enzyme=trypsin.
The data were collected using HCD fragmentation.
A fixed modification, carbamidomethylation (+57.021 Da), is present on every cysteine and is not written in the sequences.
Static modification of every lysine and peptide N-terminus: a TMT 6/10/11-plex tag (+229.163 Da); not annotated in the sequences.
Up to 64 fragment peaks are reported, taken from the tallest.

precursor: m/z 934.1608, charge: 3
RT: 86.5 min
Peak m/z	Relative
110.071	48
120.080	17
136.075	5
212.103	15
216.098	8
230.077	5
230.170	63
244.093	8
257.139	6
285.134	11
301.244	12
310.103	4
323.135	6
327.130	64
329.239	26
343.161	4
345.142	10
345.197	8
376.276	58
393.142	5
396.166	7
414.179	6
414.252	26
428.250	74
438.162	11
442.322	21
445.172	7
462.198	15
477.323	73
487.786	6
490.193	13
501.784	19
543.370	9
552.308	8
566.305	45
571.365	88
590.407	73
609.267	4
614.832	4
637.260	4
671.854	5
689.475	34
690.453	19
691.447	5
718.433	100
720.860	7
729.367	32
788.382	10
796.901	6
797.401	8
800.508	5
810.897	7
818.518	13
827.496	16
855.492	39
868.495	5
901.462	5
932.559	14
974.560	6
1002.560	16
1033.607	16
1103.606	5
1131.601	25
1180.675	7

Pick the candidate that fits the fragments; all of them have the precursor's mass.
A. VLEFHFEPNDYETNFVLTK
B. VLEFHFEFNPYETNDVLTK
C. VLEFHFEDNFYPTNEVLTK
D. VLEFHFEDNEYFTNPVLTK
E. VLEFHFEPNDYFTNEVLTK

The peptide is VLEFHFEPNDYFTNEVLTK (E). Tally of matched b and y ions: 19 for A, 14 for B, 17 for C, 14 for D and 22 for E.

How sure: 99%
Peak annotations: {"110.071": "immonium H", "120.080": "immonium F", "136.075": "immonium Y", "212.103": "internal PN", "216.098": "internal TN", "230.077": "internal ND", "230.170": "tag ion", "244.093": "internal NE", "257.139": "internal FH-CO", "285.134": "internal FH", "301.244": "a1", "327.130": "internal PND", "329.239": "b1", "343.161": "internal NEV", "345.142": "internal TNE", "376.276": "y1", "393.142": "internal NDY", "396.166": "internal EFH-H2O", "414.179": "internal EFH", "428.250": "b5²⁺", "442.322": "b2", "477.323": "y2", "490.193": "internal PNDY", "501.784": "b6²⁺", "543.370": "a3", "566.305": "b7²⁺", "571.365": "b3", "590.407": "y3", "614.832": "b8²⁺", "637.260": "internal PNDYF", "671.854": "b9²⁺", "689.475": "y4", "718.433": "b4", "720.860": "b10-NH3²⁺", "729.367": "b10²⁺", "800.508": "y5-H2O", "810.897": "b11²⁺", "818.518": "y5", "827.496": "a5", "855.492": "b5", "932.559": "y6", "974.560": "a6", "1002.560": "b6", "1033.607": "y7", "1103.606": "a7", "1131.601": "b7", "1180.675": "y8"}